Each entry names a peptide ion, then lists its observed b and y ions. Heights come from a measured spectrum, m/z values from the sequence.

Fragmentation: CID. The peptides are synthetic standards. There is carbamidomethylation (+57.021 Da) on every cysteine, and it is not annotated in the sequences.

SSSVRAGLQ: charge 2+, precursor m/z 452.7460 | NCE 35
m/z 147.076 | y 473 | id y1
m/z 175.071 | y 263 | id b2
m/z 260.160 | y 263 | id y2
m/z 262.103 | y 35 | id b3
m/z 317.182 | y 123 | id y3
m/z 323.169 | y 18 | id b7++
m/z 361.172 | y 140 | id b4
m/z 365.714 | y 683 | id y7++
m/z 379.711 | y 53 | id b8++
m/z 388.219 | y 456 | id y4
m/z 409.230 | y 210 | id y8++
m/z 517.273 | y 543 | id b5
m/z 544.320 | y 596 | id y5
m/z 588.310 | y 228 | id b6
m/z 643.389 | y 333 | id y6
m/z 645.331 | y 210 | id b7
m/z 730.421 | y 859 | id y7
m/z 758.416 | y 999 | id b8
m/z 817.453 | y 18 | id y8

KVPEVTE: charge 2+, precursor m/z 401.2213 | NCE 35
m/z 148.060 | y 380 | id y1
m/z 227.637 | y 10 | id b4++
m/z 228.171 | y 440 | id b2
m/z 249.108 | y 579 | id y2
m/z 325.223 | y 70 | id b3
m/z 327.695 | y 120 | id b6++
m/z 348.177 | y 70 | id y3
m/z 454.266 | y 100 | id b4
m/z 477.219 | y 140 | id y4
m/z 553.334 | y 699 | id b5
m/z 574.272 | y 999 | id y5
m/z 654.382 | y 919 | id b6

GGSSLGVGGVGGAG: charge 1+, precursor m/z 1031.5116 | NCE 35
m/z 417.209 | y 20 | id y6
m/z 474.231 | y 333 | id y7
m/z 558.288 | y 61 | id b7
m/z 573.299 | y 91 | id y8
m/z 615.310 | y 61 | id b8
m/z 630.321 | y 424 | id y9
m/z 672.331 | y 61 | id b9
m/z 743.405 | y 242 | id y10
m/z 771.400 | y 414 | id b10
m/z 828.421 | y 131 | id b11
m/z 830.437 | y 91 | id y11
m/z 885.442 | y 212 | id b12
m/z 917.469 | y 61 | id y12
m/z 956.480 | y 999 | id b13
m/z 974.490 | y 20 | id y13

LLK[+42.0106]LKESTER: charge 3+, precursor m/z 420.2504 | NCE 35
m/z 175.119 | y 20 | id y1
m/z 199.144 | y 140 | id b3++
m/z 227.175 | y 80 | id b2
m/z 255.686 | y 10 | id b4++
m/z 304.162 | y 10 | id y2
m/z 319.734 | y 20 | id b5++
m/z 375.193 | y 40 | id y6++
m/z 384.255 | y 30 | id b6++
m/z 397.281 | y 80 | id b3
m/z 405.209 | y 30 | id y3
m/z 431.735 | y 70 | id y7++
m/z 492.241 | y 60 | id y4
m/z 510.365 | y 30 | id b4
m/z 516.788 | y 999 | id y8++
m/z 542.816 | y 10 | id b9++
m/z 573.330 | y 350 | id y9++
m/z 621.284 | y 50 | id y5

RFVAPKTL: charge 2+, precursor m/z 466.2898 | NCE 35
m/z 233.150 | y 270 | id y2
m/z 286.171 | y 10 | id b5++
m/z 350.219 | y 100 | id b6++
m/z 361.245 | y 20 | id y3
m/z 400.742 | y 500 | id b7++
m/z 403.245 | y 50 | id b3
m/z 458.297 | y 410 | id y4
m/z 474.282 | y 360 | id b4
m/z 529.334 | y 20 | id y5
m/z 571.335 | y 40 | id b5
m/z 699.430 | y 999 | id b6

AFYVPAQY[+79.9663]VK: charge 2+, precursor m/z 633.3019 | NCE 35
m/z 219.113 | y 30 | id b2
m/z 382.176 | y 370 | id b3
m/z 393.183 | y 50 | id y6++
m/z 442.717 | y 20 | id y7++
m/z 481.245 | y 330 | id b4
m/z 489.211 | y 10 | id y3
m/z 524.249 | y 230 | id y8++
m/z 578.297 | y 10 | id b5
m/z 597.783 | y 10 | id y9++
m/z 617.269 | y 10 | id y4
m/z 688.307 | y 20 | id y5
m/z 777.393 | y 10 | id b7
m/z 785.359 | y 999 | id y6
m/z 884.428 | y 250 | id y7
m/z 1047.491 | y 80 | id y8
m/z 1119.491 | y 10 | id b9

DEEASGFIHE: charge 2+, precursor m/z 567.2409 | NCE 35
m/z 245.077 | y 500 | id b2
m/z 285.119 | y 240 | id y2
m/z 345.166 | y 20 | id y6++
m/z 374.119 | y 350 | id b3
m/z 398.203 | y 220 | id y3
m/z 445.157 | y 559 | id b4
m/z 493.714 | y 70 | id b9++
m/z 509.727 | y 30 | id y9++
m/z 532.189 | y 360 | id b5
m/z 545.272 | y 220 | id y4
m/z 589.210 | y 80 | id b6
m/z 602.293 | y 719 | id y5
m/z 689.325 | y 999 | id y6
m/z 736.278 | y 150 | id b7
m/z 760.362 | y 769 | id y7
m/z 849.362 | y 230 | id b8
m/z 889.405 | y 709 | id y8
m/z 986.421 | y 70 | id b9

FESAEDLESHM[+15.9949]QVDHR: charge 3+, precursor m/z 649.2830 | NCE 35
m/z 277.118 | y 90 | id b2
m/z 312.178 | y 70 | id y2
m/z 364.150 | y 20 | id b3
m/z 513.233 | y 30 | id y8++
m/z 577.754 | y 30 | id y9++
m/z 634.296 | y 50 | id y10++
m/z 691.810 | y 60 | id y11++
m/z 756.331 | y 90 | id y12++
m/z 792.341 | y 100 | id b7
m/z 817.836 | y 30 | id b14++
m/z 835.365 | y 999 | id y14++
m/z 899.887 | y 50 | id y15++

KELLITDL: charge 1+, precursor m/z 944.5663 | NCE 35
m/z 348.177 | y 30 | id y3
m/z 371.229 | y 170 | id b3
m/z 461.261 | y 20 | id y4
m/z 484.313 | y 260 | id b4
m/z 574.345 | y 40 | id y5
m/z 597.397 | y 859 | id b5
m/z 687.429 | y 60 | id y6
m/z 698.445 | y 380 | id b6
m/z 813.472 | y 999 | id b7
m/z 816.471 | y 20 | id y7